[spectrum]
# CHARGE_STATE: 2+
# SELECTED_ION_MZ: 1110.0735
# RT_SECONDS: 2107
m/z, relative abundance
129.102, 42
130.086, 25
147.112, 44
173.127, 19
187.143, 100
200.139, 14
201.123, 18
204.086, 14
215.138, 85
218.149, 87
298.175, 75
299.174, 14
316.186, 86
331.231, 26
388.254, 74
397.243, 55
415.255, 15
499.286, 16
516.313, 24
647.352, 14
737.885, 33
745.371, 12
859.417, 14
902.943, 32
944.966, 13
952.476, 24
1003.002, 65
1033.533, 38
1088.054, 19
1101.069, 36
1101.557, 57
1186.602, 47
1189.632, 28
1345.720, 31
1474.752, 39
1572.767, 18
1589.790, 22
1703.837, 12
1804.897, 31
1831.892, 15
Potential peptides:
#1 TITVSQDEGVRPSTTMQGLAK [very strong]
Modified residues: none
Chemical formula: C92H159N27O34S
Calculated monoisotopic mass: 2218.1263 Da
Precursor error: +2.7 ppm
Share of listed intensity explained: 90%
Residues the ladder does not order: T1-I2, S5-Q6, G9-V10, P12-T15
Labelled peaks: y1 147.112 | y2 218.149 | y3 331.231 | y4 388.254 | y5 516.313 | y6 647.352 | y10 1033.533 | y11 1189.632 | y13 1345.720 | y14 1474.752 | y14^2 737.885 | y15 1589.790 | y17^2 902.943 | y18^2 952.476 | y19^2 1003.002 | b2 215.138 | b3 316.186 | b4 415.255 | b7 745.371 | b11 1186.602 | b15 1572.767 | b17 1831.892 | y1-H2O 129.102 | y1-NH3 130.086 | y2-H2O 200.139 | y2-NH3 201.123 | y5-NH3 499.286 | b3-H2O 298.175 | b4-H2O 397.243 | a2 187.143 | precursor-H2O^2 1101.069 | precursor-NH3^2 1101.557

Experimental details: The material is from Mus musculus. Recorded for this sample: material: primary hepatocytes; genotype: overexpression of human CHCHD2 (adenovirus); extract: co-immunoprecipitation eluate. The protein sample was treated with trypsin for digestion. Acquisition was done on Q Exactive HF.